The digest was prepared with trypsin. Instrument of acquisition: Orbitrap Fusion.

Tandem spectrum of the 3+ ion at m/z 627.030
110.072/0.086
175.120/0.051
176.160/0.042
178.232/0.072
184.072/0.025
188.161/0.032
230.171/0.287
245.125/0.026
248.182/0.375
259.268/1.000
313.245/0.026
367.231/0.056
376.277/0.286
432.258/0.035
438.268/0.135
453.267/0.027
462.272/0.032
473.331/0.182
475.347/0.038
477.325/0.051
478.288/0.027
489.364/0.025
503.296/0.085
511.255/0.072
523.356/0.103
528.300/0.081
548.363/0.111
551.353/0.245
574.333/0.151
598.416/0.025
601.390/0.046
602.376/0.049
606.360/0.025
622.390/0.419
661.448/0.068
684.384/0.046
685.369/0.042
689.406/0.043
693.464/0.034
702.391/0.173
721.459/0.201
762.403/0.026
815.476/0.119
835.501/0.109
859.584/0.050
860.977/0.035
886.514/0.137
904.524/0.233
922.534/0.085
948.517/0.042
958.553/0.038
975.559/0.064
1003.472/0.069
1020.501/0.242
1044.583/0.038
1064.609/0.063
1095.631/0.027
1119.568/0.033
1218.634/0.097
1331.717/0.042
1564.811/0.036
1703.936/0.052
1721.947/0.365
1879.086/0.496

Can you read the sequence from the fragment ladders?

Converting the precursor at m/z 627.030 (3+) to neutral mass gives 1878.068 Da.

We read the y series from the C-terminus, starting from water plus a proton (19.018):
y1 175.120: +156.102 = R
y 432.258: +257.138 = a gap that may be R + T (this step gives no order)
y 503.296: +71.038 = A
y 574.333: +71.037 = A
y 702.391: +128.058 = Q
y 815.476: +113.085 = L/I
y 886.514: +71.038 = A
y 1044.583: +158.069 = a gap that may be A + S, or G + T (this step gives no order)
From the final y ion to the full peptide (MH+): 834.49 = a gap that this step does not resolve

For the b series, read from the N-terminus and start from a proton (1.007):
b1 367.231: +366.224 = H with the terminal +229.16
b2 438.268: +71.037 = A
b3 551.353: +113.085 = L/I
b4 622.390: +71.037 = A
b5 721.459: +99.069 = V
b6 835.501: +114.042 = N
b7 922.534: +87.033 = S
b9 1064.609: +142.075 = possibly A + A

Across the two ladders, b 922.534 to the complement of y 886.514: 71.03 = A

These steps get as far as (+229.16)-HALAVNSAALQAA[257.138]R, leaving the gaps open. Each L may be isoleucine.

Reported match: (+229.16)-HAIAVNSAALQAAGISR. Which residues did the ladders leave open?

257.138: GIS, 257.138 by calculation
Calculated mass 1878.064 Da; observed 1878.068 Da.

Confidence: 0.99
Ion assignments: y(1) (175.12), y(4) (432.26), y(5) (503.30), y(6) (574.33), y(7) (702.39), y(8) (815.48), y(9) (886.51), y(11) (1044.58), b(1) (367.23), b(2) (438.27), b(3) (551.35), b(4) (622.39), b(5) (721.46), b(6) (835.50), b(7) (922.53), b(9) (1064.61), y(2)-NH3 (245.13), y(7)-H2O (684.38), y(7)-NH3 (685.37), b(7)-H2O (904.52), b(8)-H2O (975.56), a(3) (523.36), a(5) (693.46), parent (1879.09), H immonium (110.07), intact tag (230.17)